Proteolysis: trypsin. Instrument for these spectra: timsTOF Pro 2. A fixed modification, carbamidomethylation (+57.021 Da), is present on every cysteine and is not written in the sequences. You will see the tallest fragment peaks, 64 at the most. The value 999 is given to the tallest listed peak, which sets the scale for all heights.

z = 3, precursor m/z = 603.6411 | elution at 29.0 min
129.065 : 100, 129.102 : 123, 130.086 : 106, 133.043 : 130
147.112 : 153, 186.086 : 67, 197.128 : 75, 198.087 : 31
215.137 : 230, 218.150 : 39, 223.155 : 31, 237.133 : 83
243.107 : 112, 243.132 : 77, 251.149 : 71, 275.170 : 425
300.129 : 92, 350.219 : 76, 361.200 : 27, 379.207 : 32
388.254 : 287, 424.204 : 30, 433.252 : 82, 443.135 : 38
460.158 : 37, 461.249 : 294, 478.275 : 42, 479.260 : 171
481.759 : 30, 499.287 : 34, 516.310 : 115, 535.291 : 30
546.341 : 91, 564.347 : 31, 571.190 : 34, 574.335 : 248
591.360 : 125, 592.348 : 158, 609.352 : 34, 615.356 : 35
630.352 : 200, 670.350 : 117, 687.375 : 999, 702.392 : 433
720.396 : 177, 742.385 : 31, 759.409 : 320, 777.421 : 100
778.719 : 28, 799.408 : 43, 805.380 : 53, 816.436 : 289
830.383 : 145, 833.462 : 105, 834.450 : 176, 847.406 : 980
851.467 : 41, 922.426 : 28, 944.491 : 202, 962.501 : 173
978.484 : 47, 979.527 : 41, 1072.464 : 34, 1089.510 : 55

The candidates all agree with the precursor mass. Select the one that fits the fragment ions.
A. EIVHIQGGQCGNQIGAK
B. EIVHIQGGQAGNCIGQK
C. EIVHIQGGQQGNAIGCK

A, that is, EIVHIQGGQCGNQIGAK. Matched b and y ions by option: 18 for A, 13 for B and 12 for C.

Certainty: almost certain, 99%
Identified fragments:
int(GA) 129.065
y_1-H2O 129.102
y_1-NH3 130.086
Imm-C(cam) 133.043
y_1 147.112
int(QG) 186.086
a_2 215.137
y_2 218.150
int(HI-CO) 223.155
int(VH) 237.133
int(NQ) 243.107
b_2 243.132
int(HI) 251.149
y_3 275.170
int(GNQ) 300.129
int(IVH) 350.219
int(HIQ) 379.207
y_4 388.254
y_8++ 424.204
int(QCGN) 460.158
b_4-H2O 461.249
int(VHIQ) 478.275
b_4 479.260
b_9++ 481.759
y_5-NH3 499.287
y_5 516.310
a_5 564.347
b_5-H2O 574.335
b_5 592.348
y_6 630.352
y_7-NH3 670.350
y_7 687.375
b_6-H2O 702.392
b_6 720.396
b_7-H2O 759.409
b_7 777.421
b_8-H2O 816.436
y_8-NH3 830.383
b_8 834.450
y_8 847.406
b_9-H2O 944.491
b_9 962.501
y_11-NH3 1072.464
y_11 1089.510